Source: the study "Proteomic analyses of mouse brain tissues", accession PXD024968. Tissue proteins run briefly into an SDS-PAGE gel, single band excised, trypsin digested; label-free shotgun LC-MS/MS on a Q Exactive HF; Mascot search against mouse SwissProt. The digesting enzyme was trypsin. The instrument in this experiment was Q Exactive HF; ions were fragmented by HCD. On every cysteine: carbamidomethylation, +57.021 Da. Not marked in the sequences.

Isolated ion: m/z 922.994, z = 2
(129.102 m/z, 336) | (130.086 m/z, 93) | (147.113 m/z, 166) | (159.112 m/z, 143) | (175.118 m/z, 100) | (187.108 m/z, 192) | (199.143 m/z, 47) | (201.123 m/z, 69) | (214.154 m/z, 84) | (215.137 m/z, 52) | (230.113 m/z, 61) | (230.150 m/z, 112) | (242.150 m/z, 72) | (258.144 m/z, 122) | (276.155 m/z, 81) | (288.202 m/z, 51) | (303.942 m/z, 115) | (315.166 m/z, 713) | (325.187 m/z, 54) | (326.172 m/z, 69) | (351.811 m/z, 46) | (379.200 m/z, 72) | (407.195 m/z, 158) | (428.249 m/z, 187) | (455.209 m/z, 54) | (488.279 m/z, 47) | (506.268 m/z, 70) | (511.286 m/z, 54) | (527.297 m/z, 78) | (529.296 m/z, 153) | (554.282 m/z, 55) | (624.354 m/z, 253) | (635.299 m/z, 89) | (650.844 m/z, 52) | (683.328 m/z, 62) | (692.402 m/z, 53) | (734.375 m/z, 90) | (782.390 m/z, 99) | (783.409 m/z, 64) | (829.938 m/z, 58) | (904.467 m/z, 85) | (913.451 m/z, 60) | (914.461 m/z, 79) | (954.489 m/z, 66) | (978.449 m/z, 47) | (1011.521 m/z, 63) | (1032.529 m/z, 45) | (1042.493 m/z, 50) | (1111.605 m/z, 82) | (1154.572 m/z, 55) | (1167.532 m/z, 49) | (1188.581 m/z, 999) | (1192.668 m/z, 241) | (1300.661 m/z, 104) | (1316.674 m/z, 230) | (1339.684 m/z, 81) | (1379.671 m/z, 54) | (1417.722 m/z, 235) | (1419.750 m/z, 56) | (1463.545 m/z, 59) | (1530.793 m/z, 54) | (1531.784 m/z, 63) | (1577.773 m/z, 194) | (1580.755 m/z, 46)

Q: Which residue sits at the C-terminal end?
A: Lysine, written K.

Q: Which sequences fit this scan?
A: SVQITKPLEDVEVMEK (highly likely, 90%)

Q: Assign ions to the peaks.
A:
mz,ion
129.102,y1-H2O
130.086,y1-NH3
147.113,y1
159.112,a2
187.108,b2
214.154,internal QI-CO
215.137,internal IT
230.150,internal TK
242.150,internal QI
258.144,y2-H2O
276.155,y2
315.166,b3
407.195,y3
428.249,b4
455.209,internal PLED
506.268,y4
511.286,b5-H2O
529.296,b5
554.282,internal PLEDV
635.299,y5
683.328,internal PLEDVE
734.375,y6
829.938,y14++
978.449,y8
1111.605,b10
1188.581,y10
1316.674,y11
1417.722,y12
1530.793,y13
1531.784,y13 M+1

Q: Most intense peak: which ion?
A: The annotation at m/z 1188.581 is y10, which stands for the last 10 residues (PLEDVEVMEK), charge 1+.

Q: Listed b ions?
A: b2, b3, b4, b5 and b10.

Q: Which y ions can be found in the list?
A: y1, y2, y3, y4, y5, y6, y8, y10, y11, y12, y13 and y14.

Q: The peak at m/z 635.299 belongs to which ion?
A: m/z 635.299 is due to y5, that is, the last 5 residues (EVMEK), charge 1+.